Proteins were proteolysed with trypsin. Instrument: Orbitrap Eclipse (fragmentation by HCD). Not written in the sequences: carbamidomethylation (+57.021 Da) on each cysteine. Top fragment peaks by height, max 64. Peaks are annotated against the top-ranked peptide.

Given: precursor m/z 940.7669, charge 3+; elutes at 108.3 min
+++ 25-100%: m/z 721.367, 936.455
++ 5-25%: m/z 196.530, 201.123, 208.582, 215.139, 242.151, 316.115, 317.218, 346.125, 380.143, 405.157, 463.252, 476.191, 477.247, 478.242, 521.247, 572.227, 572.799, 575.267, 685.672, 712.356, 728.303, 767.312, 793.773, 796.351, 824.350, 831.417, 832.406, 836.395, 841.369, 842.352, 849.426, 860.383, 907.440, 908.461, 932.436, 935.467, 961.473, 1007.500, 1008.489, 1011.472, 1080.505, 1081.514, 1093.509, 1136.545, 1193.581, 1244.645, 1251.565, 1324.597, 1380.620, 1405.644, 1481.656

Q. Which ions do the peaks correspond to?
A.
201.123,b2
242.151,int LQ
316.115,int DEA
317.218,y3
346.125,int TED
380.143,int SYE
405.157,int PFC
477.247,y4
575.267,int PFCAV
721.367,y6
796.351,y14-H2O^2
824.350,b7-NH3
832.406,y7-NH3
841.369,b7
849.426,y7
936.455,y8
1007.500,y9
1011.472,b9
1080.505,b10-H2O
1081.514,b10-H2O M+1
1136.545,y10
1193.581,b11-H2O
1251.565,y11
1380.620,y12
1481.656,y13

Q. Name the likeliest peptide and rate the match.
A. {"ISFNSYELGSLQTEDEASQPFCAVK": 0.99}

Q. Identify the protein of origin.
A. protein kinase C (Prkcd, A0A9J7F2F1), residues 7 to 31.